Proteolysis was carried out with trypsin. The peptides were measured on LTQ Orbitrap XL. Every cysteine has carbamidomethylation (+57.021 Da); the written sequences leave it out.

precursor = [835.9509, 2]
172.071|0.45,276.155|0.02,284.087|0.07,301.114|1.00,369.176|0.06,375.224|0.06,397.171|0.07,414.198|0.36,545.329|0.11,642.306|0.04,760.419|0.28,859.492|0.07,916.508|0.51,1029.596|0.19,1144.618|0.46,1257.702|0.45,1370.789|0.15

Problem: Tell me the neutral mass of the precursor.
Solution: Neutral mass = 2 × (m/z − 1.00728) = 1669.887 Da.

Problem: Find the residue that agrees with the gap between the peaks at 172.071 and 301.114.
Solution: Gap of 129.043 observed, consistent with residue mass 129.043 for glutamate (E).

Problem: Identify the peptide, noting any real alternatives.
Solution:
1) NGEIIDLGVSQGLVEK - 0.99

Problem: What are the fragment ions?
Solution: b3 (301.114) | y9 (916.508) | y11 (1144.618) | y12 (1257.702) | b2 (172.071) | b4 (414.198) | y7 (760.419) | y10 (1029.596) | y13 (1370.789) | y5 (545.329) | b3-NH3 (284.087) | b4-NH3 (397.171) | y8 (859.492) | y3 (375.224) | b6 (642.306) | y2 (276.155)

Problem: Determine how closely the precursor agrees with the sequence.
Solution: Since the calculated m/z is 835.9516, the error works out to -0.8 ppm.

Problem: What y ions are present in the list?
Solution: y2, y3, y5, y7, y8, y9, y10, y11, y12 and y13.

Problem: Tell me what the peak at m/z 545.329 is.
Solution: For m/z 545.329, the assignment is y5: the last 5 residues (GLVEK), charge 1+.

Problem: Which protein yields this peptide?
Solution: Protein RecA (recA, Q88ME4), residues 270 to 285.